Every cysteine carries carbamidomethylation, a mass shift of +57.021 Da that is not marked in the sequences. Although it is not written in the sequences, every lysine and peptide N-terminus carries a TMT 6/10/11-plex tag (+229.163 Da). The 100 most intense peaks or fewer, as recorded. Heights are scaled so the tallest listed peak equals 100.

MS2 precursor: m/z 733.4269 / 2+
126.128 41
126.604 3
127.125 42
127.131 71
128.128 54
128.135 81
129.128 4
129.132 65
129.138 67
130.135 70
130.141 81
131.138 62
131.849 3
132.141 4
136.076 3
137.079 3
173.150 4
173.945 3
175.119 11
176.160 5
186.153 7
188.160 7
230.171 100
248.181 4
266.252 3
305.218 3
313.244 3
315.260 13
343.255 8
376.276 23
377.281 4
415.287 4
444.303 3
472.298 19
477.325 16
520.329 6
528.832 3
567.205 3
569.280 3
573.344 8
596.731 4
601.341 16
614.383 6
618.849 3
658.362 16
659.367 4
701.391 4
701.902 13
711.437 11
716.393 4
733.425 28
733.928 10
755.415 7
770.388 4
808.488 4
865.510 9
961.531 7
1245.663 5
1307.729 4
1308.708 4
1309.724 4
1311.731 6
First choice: LEEGPPHTK
Posterior probability: 0.99
Next best: nothing close
Elemental formula: C60[13C]8H110N14[15N]2O19
Theoretical neutral mass: 1464.8342 Da
Mass error: +3.4 ppm
Share of listed intensity explained: 87%
Cleavages seen: 8 of 8
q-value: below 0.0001
Identified fragments: reporter ion = 126.128, reporter ion = 127.125, reporter ion = 127.131, reporter ion = 128.128, reporter ion = 128.135, reporter ion = 129.128, reporter ion = 129.132, reporter ion = 129.138, reporter ion = 130.135, reporter ion = 130.141, reporter ion = 131.138, reporter ion M+1 = 132.141, tag ion = 230.171, a1+ = 315.260, b1+ = 343.255, y1+ = 376.276, y1+ M+1 = 377.281, a2+ = 444.303, b2+ = 472.298, y2+ = 477.325, a3+ = 573.344, b3+ = 601.341, y3+ = 614.383, b4+ = 658.362, b4+ M+1 = 659.367, y4+ = 711.437, prec++ = 733.425, prec++ M+1 = 733.928, b5+ = 755.415, y5+ = 808.488, y6+ = 865.510

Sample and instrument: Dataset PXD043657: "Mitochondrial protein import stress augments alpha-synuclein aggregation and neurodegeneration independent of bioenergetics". Sample from Mus musculus. Conditions of this sample: material: spinal cord, Triton X-100 insoluble fraction; extract: 0.5% Triton X-100 insoluble fraction. Protein digestion was performed with trypsin. The peptides were measured on Orbitrap Fusion Lumos.